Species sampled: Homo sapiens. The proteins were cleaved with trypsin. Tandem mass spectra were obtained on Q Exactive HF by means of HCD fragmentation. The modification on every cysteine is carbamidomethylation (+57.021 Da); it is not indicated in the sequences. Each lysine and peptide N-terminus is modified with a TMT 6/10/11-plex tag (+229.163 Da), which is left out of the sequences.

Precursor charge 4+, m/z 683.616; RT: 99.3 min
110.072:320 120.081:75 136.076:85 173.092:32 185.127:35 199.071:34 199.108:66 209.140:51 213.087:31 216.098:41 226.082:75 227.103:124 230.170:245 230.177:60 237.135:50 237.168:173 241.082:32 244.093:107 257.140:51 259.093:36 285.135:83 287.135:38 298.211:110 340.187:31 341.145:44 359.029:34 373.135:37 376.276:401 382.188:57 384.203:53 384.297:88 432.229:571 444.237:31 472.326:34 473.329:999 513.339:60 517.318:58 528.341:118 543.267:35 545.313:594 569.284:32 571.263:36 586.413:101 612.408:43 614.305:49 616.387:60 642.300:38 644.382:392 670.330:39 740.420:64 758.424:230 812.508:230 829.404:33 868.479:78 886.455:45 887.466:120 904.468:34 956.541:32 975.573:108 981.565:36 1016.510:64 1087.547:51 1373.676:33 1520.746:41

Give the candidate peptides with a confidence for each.
1. SDLVNEEATGQFHVYPELPK, probability 0.99

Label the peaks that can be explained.
376.276 y1 | 473.329 y2 | 237.168 y2²⁺ | 586.413 y3 | 812.508 y5 | 975.573 y6 | 432.229 b2 | 545.313 b3 | 644.382 b4 | 758.424 b5 | 887.466 b6 | 1016.510 b7 | 1087.547 b8 | 1373.676 b11 | 1520.746 b12 | 829.404 b13²⁺ | 740.420 b5-H2O | 517.318 a3 | 616.387 a4 | 173.092 int AT | 199.108 int PE-CO | 209.140 int HV-CO | 216.098 int NE-CO | 226.082 int NE-H2O | 227.103 int PE | 237.135 int HV | 241.082 int EE-H2O | 244.093 int NE | 257.140 int FH-CO | 259.093 int EE | 285.135 int FH | 287.135 int TGQ | 340.187 int PEL | 373.135 int NEE | 384.203 int FHV | 110.072 imm H | 120.081 imm F | 136.076 imm Y | 230.170 whole tag

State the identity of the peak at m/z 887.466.
m/z: 887.466 | Ion: b6 | Description: the first 6 residues (SDLVNE), charge 1+